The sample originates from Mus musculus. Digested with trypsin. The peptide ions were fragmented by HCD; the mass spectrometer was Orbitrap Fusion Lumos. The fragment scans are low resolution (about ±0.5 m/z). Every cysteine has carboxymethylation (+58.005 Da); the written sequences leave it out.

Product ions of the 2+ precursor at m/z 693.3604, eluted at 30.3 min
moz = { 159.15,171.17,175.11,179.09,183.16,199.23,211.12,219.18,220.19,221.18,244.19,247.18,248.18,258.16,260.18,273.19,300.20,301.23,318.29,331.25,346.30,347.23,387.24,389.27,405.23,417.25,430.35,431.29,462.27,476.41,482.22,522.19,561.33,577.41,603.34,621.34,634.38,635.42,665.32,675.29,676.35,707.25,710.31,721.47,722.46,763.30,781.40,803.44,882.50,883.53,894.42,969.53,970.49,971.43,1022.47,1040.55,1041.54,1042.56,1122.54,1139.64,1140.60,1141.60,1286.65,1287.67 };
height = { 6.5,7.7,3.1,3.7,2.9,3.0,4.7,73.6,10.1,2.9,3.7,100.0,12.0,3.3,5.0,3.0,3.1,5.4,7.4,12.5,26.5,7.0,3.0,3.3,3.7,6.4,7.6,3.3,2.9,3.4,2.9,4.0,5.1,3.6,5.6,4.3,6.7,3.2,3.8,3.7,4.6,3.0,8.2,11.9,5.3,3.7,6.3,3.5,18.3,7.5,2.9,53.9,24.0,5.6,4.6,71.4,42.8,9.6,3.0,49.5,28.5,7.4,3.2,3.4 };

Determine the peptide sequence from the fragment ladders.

Precursor: m/z 693.3604; charge: 2+; neutral mass: 1384.706 Da.

y series, read from the C-terminus, beginning at water plus a proton (19.018):
y2 260.18: +241.16 = a gap that could be K/Q + L/I
y3 331.25: +71.07 = A
y4 430.35: +99.10 = V
y5 577.41: +147.06 = F
y6 634.38: +56.97 = G
y7 721.47: +87.09 = S
y8 882.50: +161.03 = C(+58.01)
y9 969.53: +87.03 = S
y10 1040.55: +71.02 = A
y11 1139.64: +99.09 = V
y12 1286.65: +147.01 = F
From the last y ion to the whole peptide (MH+): 99.06 = V

b series, read from the N-terminus, starting from a proton (1.007):
b2 247.18: +246.17 = a gap that could be D + M, or F + V, or M(+15.99) + V
b3 346.30: +99.12 = V
b4 417.25: +70.95 = A
b6 665.32: +248.07 = a gap that could be C(+58.01) + S, or F + T, or M(+15.99) + T

Reading, N- to C-terminus: VFVASCSGFVA[241.16 Da] (unresolved stretches are given as masses).

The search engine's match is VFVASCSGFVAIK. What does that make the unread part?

241.16: IK, 241.179 by calculation
Peptide mass: 1384.706 Da (calculated).

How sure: high, 99%
Annotation: 260.18 [y2 +IK], 331.25 [y3 +A], 430.35 [y4 +V], 577.41 [y5 +F], 634.38 [y6 +G], 721.47 [y7 +S], 882.50 [y8 +C], 969.53 [y9 +S], 1040.55 [y10 +A], 1139.64 [y11 +V], 1286.65 [y12 +F], 247.18 [b2 +VF], 346.30 [b3 +V], 417.25 [b4 +A], 665.32 [b6 +SC], 1022.47 [y10-H2O], 1122.54 [y11-NH3], 219.18 [a2], 318.29 [a3], 389.27 [a4], 781.40 [a8], 635.42 [y6 isotope], 722.46 [y7 isotope], 883.53 [y8 isotope], 970.49 [y9 isotope], 1041.54 [y10 isotope], 1140.60 [y11 isotope]